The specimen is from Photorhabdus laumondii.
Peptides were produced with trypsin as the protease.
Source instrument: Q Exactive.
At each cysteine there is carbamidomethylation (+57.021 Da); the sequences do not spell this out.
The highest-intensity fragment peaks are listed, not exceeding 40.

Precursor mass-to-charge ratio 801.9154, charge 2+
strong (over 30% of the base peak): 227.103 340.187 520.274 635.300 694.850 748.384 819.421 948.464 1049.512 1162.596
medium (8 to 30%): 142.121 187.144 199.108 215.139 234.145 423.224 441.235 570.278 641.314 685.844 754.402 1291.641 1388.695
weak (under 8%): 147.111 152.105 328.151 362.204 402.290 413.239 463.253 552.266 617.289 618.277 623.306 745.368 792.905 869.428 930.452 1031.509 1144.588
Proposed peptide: LTPELTEAIN(deam)GTQSK (firm)
Formula: C68H115N17O27
Precursor mass error: +0.9 ppm
Share of listed intensity explained: 95%
Backbone bonds with an ion: 14 of 14
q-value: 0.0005
Source protein: S1 RNA-binding domain-containing protein (GPY51_18545, A0A6L9JSL3)
Species: Photorhabdus laumondii
Observed mass: 1601.816 Da
Labelled peaks: 147.11 -> y1 | 234.15 -> y2 | 362.20 -> y3 | 463.25 -> y4 | 520.27 -> y5 | 635.30 -> y6 | 748.38 -> y7 | 819.42 -> y8 | 948.46 -> y9 | 1049.51 -> y10 | 1162.60 -> y11 | 1291.64 -> y12 | 1388.70 -> y13 | 694.85 -> y13(2+) | 745.37 -> y14(2+) | 215.14 -> b2 | 441.24 -> b4 | 617.29 -> y6-H2O | 618.28 -> y6-NH3 | 930.45 -> y9-H2O | 1031.51 -> y10-H2O | 1144.59 -> y11-H2O | 685.84 -> y13-H2O(2+) | 423.22 -> b4-H2O | 187.14 -> a2 | 413.24 -> a4 | 792.91 -> precursor-H2O(2+) | 199.11 -> int. TP | 227.10 -> int. PE | 328.15 -> int. TPE | 340.19 -> int. PEL | 570.28 -> int. PELTE | 641.31 -> int. PELTEA